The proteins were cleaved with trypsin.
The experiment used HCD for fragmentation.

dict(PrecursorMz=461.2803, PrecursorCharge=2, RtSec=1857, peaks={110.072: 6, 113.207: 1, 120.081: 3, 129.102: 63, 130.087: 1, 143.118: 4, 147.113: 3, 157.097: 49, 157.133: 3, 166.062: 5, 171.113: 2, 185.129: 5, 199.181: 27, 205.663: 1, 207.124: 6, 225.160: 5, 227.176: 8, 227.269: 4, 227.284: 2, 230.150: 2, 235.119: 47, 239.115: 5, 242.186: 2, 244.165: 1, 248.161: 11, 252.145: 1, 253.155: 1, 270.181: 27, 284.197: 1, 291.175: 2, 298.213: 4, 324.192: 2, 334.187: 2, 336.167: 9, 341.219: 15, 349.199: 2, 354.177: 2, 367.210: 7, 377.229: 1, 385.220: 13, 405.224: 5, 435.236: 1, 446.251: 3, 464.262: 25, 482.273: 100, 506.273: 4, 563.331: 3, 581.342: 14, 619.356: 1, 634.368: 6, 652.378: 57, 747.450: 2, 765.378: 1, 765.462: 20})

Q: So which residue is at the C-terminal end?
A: Lysine (K).

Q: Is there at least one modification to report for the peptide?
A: Yes, as follows: carbamylation on the N-terminus.

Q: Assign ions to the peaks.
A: 147.11 y1 +K | 248.16 y2 +T | 385.22 y3 +H | 482.27 y4 +P | 581.34 y5 +V | 291.18 y5(2+) | 652.38 y6 +A | 765.46 y7 +I | 157.10 b1 +(+43.01)-L | 270.18 b2 +I | 341.22 b3 +A | 130.09 y1-NH3 | 230.15 y2-H2O | 367.21 y3-H2O | 464.26 y4-H2O | 563.33 y5-H2O | 634.37 y6-H2O | 747.45 y7-H2O | 129.10 a1 | 242.19 a2 | 143.12 int AV-CO | 157.13 int IA-CO | 171.11 int AV | 185.13 int IA | 207.12 int PH-CO | 235.12 int PH | 239.12 int HT | 284.20 int IAV | 334.19 int VPH | 336.17 int PHT | 405.22 int AVPH | 435.24 int VPHT | 110.07 immonium H

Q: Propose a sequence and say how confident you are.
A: (+43.01)-LIAVPHTK - 0.90